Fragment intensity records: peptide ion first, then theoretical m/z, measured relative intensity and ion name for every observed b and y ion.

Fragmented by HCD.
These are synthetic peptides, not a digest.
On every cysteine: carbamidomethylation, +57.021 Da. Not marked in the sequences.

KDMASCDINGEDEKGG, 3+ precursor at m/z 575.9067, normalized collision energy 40
131.081 <1> <y3^2>
133.061 <10> <y2>
244.129 <28> <b2>
261.156 <66> <y3>
267.123 <6> <b5^2>
375.170 <25> <b3>
390.198 <26> <y4>
404.652 <1> <b7^2>
446.207 <45> <b4>
505.225 <34> <y5>
533.239 <24> <b5>
634.268 <6> <y6>
691.289 <25> <y7>
693.269 <12> <b6>
805.332 <26> <y8>
808.296 <100> <b7>
918.416 <1> <y9>
921.380 <7> <b8>

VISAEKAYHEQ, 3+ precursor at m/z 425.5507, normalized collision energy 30
147.076 <33> <y1>
213.160 <17> <b2>
276.119 <7> <y2>
388.190 <10> <y6^2>
413.178 <24> <y3>
452.712 <9> <y7^2>
488.230 <17> <y8^2>
500.271 <5> <b5>
531.746 <100> <y9^2>
576.241 <15> <y4>
588.288 <32> <y10^2>
647.278 <33> <y5>
775.373 <25> <y6>
904.416 <17> <y7>
975.453 <7> <y8>
1062.485 <8> <y9>

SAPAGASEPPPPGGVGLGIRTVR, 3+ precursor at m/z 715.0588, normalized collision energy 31
175.119 <1> <y1>
256.129 <2> <b3>
384.188 <3> <b5>
591.359 <2> <y12^2>
639.886 <13> <y13^2>
688.412 <20> <y14^2>
736.938 <100> <y15^2>
801.460 <7> <y16^2>
844.976 <20> <y17^2>
880.494 <7> <y18^2>
909.005 <16> <y19^2>
944.524 <6> <y20^2>
993.050 <2> <y21^2>
1278.764 <2> <y13>

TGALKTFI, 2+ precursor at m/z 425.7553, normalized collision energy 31
132.102 <52> <y1>
159.076 <100> <b2>
230.114 <38> <b3>
279.170 <17> <y2>
343.198 <7> <b4>
380.218 <6> <y3>
471.293 <33> <b5>
508.313 <39> <y4>
572.340 <11> <b6>
621.397 <25> <y5>
692.434 <14> <y6>
719.409 <11> <b7>
749.456 <15> <y7>

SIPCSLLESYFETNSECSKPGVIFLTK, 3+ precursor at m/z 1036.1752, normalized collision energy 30
147.113 <20> <y1>
201.123 <24> <b2>
248.160 <35> <y2>
361.245 <17> <y3>
458.207 <59> <b4>
508.313 <35> <y4>
621.397 <20> <y5>
625.352 <9> <y11^2>
658.323 <4> <b6>
733.390 <15> <y13^2>
790.411 <9> <y14^2>
840.935 <22> <y15^2>
874.540 <100> <y8>
905.456 <17> <y16^2>
978.990 <35> <y17^2>
1002.635 <4> <y9>
1060.522 <33> <y18^2>
1089.667 <17> <y10>
1104.038 <61> <y19^2>
1168.559 <63> <y20^2>
1225.101 <41> <y21^2>
1249.697 <17> <y11>
1281.643 <15> <y22^2>
1325.159 <30> <y23^2>
1378.740 <11> <y12>
1405.175 <4> <y24^2>
1453.701 <33> <y25^2>
1465.772 <11> <y13>
1579.815 <11> <y14>
1680.863 <4> <y15>

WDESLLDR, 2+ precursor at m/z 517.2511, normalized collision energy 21
175.119 <8> <y1>
290.146 <18> <y2>
302.114 <54> <b2>
403.230 <42> <y3>
431.156 <18> <b3>
516.314 <28> <y4>
518.188 <6> <b4>
603.346 <46> <y5>
631.272 <5> <b5>
732.389 <100> <y6>
847.416 <63> <y7>